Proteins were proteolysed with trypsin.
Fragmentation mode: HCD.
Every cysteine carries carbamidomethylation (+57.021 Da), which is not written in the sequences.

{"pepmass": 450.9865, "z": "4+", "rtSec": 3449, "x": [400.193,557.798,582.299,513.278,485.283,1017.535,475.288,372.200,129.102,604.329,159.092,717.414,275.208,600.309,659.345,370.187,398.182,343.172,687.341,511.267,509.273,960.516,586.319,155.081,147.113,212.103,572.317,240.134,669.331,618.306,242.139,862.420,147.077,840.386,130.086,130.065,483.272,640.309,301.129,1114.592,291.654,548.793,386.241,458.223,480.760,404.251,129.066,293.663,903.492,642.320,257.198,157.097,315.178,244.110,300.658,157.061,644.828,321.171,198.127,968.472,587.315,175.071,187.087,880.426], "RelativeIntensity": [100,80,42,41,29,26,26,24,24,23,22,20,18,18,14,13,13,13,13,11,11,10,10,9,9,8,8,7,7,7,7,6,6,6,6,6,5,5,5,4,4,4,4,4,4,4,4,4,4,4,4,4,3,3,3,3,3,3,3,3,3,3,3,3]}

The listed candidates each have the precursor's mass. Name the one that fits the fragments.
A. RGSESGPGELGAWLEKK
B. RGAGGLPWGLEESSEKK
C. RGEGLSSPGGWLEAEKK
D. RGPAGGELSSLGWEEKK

C, that is, RGEGLSSPGGWLEAEKK. Matched ions (b and y): 3 for A, 4 for B, 21 for C and 4 for D.

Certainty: 99%
Fragment matches: 147.113 is y1, 275.208 is y2, 404.251 is y3, 475.288 is y4, 604.329 is y5, 717.414 is y6, 903.492 is y7, 960.516 is y8, 480.760 is y8 2+, 1017.535 is y9, 509.273 is y9 2+, 1114.592 is y10, 557.798 is y10 2+, 372.200 is y10 3+, 644.828 is y12 2+, 343.172 is b3, 400.193 is b4, 513.278 is b5, 600.309 is b6, 300.658 is b6 2+, 687.341 is b7, 129.102 is y1-H2O, 130.086 is y1-NH3, 257.198 is y2-H2O, 386.241 is y3-H2O, 586.319 is y5-H2O, 293.663 is y5-H2O 2+, 548.793 is y10-H2O 2+, 582.299 is b6-H2O, 291.654 is b6-H2O 2+, 669.331 is b7-H2O, 880.426 is b10-H2O, 315.178 is a3, 485.283 is a5, 572.317 is a6, 659.345 is a7, 147.077 is int. SS-CO, 155.081 is int. PG, 157.061 is int. SS-H2O, 175.071 is int. SS, 212.103 is int. PGG, 244.110 is int. GW, 301.129 is int. GGW, 398.182 is int. PGGW, 458.223 is int. EAEK, 511.267 is int. PGGWL, 640.309 is int. PGGWLE, 159.092 is Imm-W